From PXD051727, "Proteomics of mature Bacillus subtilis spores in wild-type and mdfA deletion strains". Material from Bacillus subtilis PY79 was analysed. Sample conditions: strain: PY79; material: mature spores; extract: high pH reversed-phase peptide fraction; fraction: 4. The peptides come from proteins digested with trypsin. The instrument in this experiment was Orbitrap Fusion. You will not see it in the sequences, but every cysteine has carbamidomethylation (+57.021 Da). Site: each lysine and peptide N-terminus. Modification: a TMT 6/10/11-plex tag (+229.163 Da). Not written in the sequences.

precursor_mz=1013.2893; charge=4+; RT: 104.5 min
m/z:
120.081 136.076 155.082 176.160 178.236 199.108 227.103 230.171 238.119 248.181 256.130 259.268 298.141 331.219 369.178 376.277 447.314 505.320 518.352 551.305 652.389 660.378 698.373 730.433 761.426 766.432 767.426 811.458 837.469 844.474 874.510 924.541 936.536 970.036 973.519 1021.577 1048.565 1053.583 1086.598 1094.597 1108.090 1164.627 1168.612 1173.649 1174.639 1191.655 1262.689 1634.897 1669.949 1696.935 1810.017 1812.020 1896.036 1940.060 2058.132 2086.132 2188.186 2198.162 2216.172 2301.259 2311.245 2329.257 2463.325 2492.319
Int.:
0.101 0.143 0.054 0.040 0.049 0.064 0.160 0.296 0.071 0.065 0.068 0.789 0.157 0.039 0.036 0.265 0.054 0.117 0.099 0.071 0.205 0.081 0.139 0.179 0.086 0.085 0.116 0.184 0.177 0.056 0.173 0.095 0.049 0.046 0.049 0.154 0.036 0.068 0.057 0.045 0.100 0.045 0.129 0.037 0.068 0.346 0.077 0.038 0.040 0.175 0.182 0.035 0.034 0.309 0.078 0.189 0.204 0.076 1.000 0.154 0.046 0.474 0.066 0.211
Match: TGYFLLEDGNKIEFELYPEAAPGTVANFEK
Confidence in the match: 0.99
Competing matches: none found
Mods: only the fixed ones
Calculated mass: 4049.1282 Da
Precursor error: -0.0 ppm
Explained intensity: 44%
Protein: Peptidyl-prolyl cis-trans isomerase B (ppiB, P35137)
Position in protein: 3-32
Taxon: Bacillus subtilis
Precursor neutral mass: 4049.128 Da
Identified fragments: y1 +K 376.28, y2 +E 505.32, y3 +F 652.39, y4 +N 766.43, y5 +A 837.47, y6 +V 936.54, y9 +PGT 1191.66, y10 +A 1262.69, b1 +T 331.22, b3 +GY 551.31, b4 +F 698.37, b5 +L 811.46, b6 +L 924.54, b7 +E 1053.58, b8 +D 1168.61, b11 +GNK 1696.94, b12 +I 1810.02, b13++ +E 970.04, b14 +F 2086.13, b15++ +E 1108.09, b16++ +L 1164.63, y9-H2O 1173.65, y9-NH3 1174.64, b15-NH3 2198.16, b16-NH3 2311.25, a14 2058.13, int. PGT-H2O 238.12, int. PGT 256.13, int. PEA 298.14, int. PEAA 369.18, F immonium 120.08, Y immonium 136.08, intact tag 230.17
Apparently also in the isolation window: TITDTLFSTAM(ox)ETFM(ox)LENPDAAK [z=3] - y2 447.31, y3 518.35, b4 660.38, y5 730.43, b5 761.43, y6 844.47, b6 874.51, y7 973.52, b7 1021.58, y8 1086.60